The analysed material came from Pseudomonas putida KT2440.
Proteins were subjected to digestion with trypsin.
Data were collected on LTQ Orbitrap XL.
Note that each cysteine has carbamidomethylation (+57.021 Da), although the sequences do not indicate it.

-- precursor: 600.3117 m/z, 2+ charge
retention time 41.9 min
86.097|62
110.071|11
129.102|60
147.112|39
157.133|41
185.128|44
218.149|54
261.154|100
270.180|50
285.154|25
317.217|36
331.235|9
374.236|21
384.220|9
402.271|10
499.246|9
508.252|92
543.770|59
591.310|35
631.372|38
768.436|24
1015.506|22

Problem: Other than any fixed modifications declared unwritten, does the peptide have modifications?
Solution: None.

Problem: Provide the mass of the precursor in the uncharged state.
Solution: The expression (m/z − 1.00728) × 2 evaluates to 1198.609 Da.

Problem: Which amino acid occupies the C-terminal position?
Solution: K, lysine.

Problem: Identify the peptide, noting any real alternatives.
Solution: LASCHTGVIGGK
Confidence: secure, 99%
Also possible: n/a

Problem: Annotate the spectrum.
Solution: 86.097: Imm-L/I, 110.071: Imm-H, 129.102: y1-H2O, 147.112: y1, 157.133: a2, 185.128: b2, 261.154: y3, 270.180: int(GVI), 374.236: y4, 499.246: y10-H2O^2, 508.252: y10^2, 543.770: y11^2, 591.310: precursor-H2O^2, 631.372: y7, 768.436: y8, 1015.506: y10

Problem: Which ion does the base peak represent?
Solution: At m/z 261.154: y3, corresponding to the last 3 residues (GGK), charge 1+.

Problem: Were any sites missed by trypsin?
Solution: No missed sites.

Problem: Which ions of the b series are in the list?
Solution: b2.